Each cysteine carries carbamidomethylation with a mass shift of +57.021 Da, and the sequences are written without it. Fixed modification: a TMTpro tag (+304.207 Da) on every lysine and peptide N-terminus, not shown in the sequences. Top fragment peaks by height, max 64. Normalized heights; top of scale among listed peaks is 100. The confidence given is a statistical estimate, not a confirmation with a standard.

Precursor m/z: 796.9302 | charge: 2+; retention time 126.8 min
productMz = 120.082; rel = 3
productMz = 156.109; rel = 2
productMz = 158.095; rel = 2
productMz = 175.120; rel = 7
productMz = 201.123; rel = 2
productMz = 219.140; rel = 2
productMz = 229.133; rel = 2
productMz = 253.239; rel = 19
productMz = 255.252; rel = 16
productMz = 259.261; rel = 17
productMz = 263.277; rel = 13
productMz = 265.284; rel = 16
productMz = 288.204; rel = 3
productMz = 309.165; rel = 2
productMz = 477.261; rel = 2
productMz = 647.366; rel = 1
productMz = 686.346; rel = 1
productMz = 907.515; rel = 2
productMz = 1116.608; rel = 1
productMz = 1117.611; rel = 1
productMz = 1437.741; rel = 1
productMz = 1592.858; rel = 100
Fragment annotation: imm(F) (120.082); y1-NH3+ (158.095); y1+ (175.120); y2+ (288.204); b2+ (477.261); b4+ (647.366); y6+ (686.346); b6+ (907.515); y10+ (1116.608); y10+ isotope (1117.611); precursor+ (1592.858)
Peptide: GDLGFLGPEDLR
How sure: 0.90
PTMs: only the fixed ones; Precursor error: -4.5 ppm; Matched intensity: 57%; Neutral mass: 1591.846 Da; Peptide ends: one end was not made by the enzyme

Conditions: The biological material was derived from Cricetulus griseus. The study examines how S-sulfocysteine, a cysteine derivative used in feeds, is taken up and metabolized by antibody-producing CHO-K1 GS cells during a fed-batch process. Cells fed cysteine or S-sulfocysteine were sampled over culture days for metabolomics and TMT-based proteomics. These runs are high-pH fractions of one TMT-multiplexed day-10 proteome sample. Protease: trypsin. Analysis was carried out on timsTOF Pro.